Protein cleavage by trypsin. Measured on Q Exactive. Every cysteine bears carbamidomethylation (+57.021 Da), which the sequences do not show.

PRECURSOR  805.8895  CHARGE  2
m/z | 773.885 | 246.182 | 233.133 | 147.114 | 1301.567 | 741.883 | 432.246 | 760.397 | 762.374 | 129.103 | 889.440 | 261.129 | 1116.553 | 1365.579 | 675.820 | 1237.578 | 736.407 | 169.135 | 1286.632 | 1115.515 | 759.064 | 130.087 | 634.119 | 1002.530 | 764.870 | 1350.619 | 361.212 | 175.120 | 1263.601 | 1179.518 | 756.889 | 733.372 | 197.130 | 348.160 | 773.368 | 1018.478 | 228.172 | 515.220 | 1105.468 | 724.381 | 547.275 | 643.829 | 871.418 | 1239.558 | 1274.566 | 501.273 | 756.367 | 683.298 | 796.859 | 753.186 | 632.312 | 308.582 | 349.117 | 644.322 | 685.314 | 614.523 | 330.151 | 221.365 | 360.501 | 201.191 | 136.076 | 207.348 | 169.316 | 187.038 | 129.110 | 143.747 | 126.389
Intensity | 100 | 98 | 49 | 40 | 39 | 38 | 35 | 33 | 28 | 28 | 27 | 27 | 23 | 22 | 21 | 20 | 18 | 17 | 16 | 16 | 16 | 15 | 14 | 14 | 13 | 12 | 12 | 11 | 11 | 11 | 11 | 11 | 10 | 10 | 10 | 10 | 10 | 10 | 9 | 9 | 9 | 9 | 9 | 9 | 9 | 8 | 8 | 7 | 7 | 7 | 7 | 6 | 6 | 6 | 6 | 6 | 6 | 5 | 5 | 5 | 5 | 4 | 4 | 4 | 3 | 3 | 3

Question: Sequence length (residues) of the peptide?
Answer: Its length is 14 residues.

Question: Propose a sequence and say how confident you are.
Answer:
1) M[Oxidation]LSM[Oxidation]NIEGRDADVK, 99%

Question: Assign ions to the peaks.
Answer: 147.114 = y(1) +K, 246.182 = y(2) +V, 361.212 = y(3) +D, 432.246 = y(4) +A, 547.275 = y(5) +D, 760.397 = y(7) +GR, 889.440 = y(8) +E, 1002.530 = y(9) +I, 1116.553 = y(10) +N, 1263.601 = y(11) +M[Oxidation], 632.312 = y(11)^2, 1350.619 = y(12) +S, 675.820 = y(12)^2, 261.129 = b(2) +M[Oxidation]L, 348.160 = b(3) +S, 1179.518 = b(10), 1365.579 = b(12) +AD, 683.298 = b(12)^2, 129.103 = y(1)-18, 130.087 = y(1)-17, 228.172 = y(2)-18, 871.418 = y(8)-18, 1286.632 = y(12)-64, 197.130 = b(2)-64, 330.151 = b(3)-18, 1115.515 = b(10)-64, 233.133 = a(2), 773.885 = precursor-64^2, 349.117 = internal-SM[Oxidation]N

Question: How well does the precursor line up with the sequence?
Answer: By calculation the m/z is 805.8793, which means an error of +12.7 ppm.

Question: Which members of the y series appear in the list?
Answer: y1, y2, y3, y4, y5, y7, y8, y9, y10, y11 and y12.

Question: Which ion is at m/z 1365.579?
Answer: The ion b(12) accounts for m/z 1365.579: the first 12 residues (MLSMNIEGRDAD), charge 1+.